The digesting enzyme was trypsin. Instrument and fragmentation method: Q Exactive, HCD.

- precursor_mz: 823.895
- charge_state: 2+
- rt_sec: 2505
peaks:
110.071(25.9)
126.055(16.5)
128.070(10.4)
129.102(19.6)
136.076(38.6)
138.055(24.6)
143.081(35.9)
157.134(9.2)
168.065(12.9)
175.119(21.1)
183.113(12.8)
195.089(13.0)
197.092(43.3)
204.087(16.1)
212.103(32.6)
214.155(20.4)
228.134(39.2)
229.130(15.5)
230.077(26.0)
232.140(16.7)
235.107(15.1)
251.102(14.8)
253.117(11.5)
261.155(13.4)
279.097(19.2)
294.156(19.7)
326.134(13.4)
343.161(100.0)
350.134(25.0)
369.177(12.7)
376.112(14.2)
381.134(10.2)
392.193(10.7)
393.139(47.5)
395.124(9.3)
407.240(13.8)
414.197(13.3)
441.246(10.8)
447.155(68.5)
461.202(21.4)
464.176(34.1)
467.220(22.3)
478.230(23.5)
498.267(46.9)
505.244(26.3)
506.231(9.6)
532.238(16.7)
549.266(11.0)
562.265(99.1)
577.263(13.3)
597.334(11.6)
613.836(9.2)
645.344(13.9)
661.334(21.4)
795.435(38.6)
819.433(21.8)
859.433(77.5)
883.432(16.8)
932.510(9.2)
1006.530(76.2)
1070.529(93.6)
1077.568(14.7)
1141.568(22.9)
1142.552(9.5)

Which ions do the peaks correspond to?
ion	m/z
y2	261.155
y4	505.244
y5	562.265
y6	661.334
y8	859.433
y10	1070.529
y11	1141.568
b2	228.134
b3	343.161
b5	577.263
b11	1142.552
y1-H2O	129.102
y4-CH4SO	441.246
y5-CH4SO	498.267
y6-CH4SO	597.334
y8-CH4SO	795.435
y10-CH4SO	1006.530
y11-CH4SO	1077.568
b3-NH3	326.134
a5	549.266
int. DYA	350.134
int. NDY	393.139
int. NDYA	464.176
immonium Y	136.076

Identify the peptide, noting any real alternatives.
LNDYAPNPTVGPM(ox)NK
Confidence in the match: firm

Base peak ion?
That peak, m/z 343.161, is b3: the first 3 residues (LND), charge 1+.

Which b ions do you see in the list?
b2, b3, b5 and b11.

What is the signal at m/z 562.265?
The ion y5 gives the peak at m/z 562.265; it corresponds to the last 5 residues (GPMNK), charge 1+.

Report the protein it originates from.
RH03791p (CG4887, Q8SZM4), residues 779 to 793 (other genes whose proteins hold it: 1).